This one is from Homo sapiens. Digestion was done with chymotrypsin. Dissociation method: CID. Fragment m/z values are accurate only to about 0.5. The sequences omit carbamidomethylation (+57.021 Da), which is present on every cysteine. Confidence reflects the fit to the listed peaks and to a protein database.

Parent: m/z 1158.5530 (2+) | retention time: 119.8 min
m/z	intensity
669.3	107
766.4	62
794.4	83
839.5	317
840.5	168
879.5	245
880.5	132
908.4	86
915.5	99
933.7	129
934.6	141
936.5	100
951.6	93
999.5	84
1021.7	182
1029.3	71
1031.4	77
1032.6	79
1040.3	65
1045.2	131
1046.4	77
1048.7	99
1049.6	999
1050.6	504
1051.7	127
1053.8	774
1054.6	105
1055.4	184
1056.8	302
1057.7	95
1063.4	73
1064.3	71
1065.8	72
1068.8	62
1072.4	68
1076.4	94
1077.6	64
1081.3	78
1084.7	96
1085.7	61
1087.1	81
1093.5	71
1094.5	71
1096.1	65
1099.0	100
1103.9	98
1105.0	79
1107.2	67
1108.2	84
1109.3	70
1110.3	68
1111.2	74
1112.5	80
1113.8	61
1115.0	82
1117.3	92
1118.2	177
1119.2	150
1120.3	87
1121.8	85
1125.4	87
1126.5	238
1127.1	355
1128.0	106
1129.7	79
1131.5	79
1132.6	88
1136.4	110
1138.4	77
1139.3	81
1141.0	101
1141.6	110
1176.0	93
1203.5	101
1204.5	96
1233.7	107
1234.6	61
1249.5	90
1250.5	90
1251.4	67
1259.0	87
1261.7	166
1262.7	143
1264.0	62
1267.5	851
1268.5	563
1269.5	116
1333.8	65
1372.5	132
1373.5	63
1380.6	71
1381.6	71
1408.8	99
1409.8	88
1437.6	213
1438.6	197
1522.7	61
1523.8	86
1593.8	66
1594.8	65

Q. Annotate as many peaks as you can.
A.
* 794.4 = y7
* 908.4 = y8
* 1055.4 = y9
* 1267.5 = y11
* 1380.6 = y12
* 1437.6 = y13
* 1053.8 = y19++
* 766.4 = b7
* 879.5 = b8
* 936.5 = b9
* 1049.6 = b10
* 1261.7 = b12
* 1408.8 = b13
* 1522.7 = b14
* 1593.8 = b15
* 1056.8 = b20++
* 1249.5 = y11-H2O
* 1250.5 = y11-NH3
* 1032.6 = b10-NH3
* 1129.7 = b11-NH3
* 1233.7 = a12
* 880.5 = b8 iso1
* 1050.6 = b10 iso1
* 1251.4 = y11-NH3 iso1
* 1262.7 = b12 iso1
* 1268.5 = y11 iso1
* 1381.6 = y12 iso1
* 1409.8 = b13 iso1
* 1438.6 = y13 iso1
* 1594.8 = b15 iso1

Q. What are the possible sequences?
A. PLPKSDQIGLPDFNAGAM[Oxidation]ENW, very high

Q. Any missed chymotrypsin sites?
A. Total missed: 1 (after F13).

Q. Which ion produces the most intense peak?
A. Identity of m/z 1049.6: b10 - the first 10 residues (PLPKSDQIGL), charge 1+.

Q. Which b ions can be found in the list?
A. b7, b8, b9, b10, b12, b13, b14, b15 and b20.

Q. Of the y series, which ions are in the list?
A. y7, y8, y9, y11, y12, y13 and y19.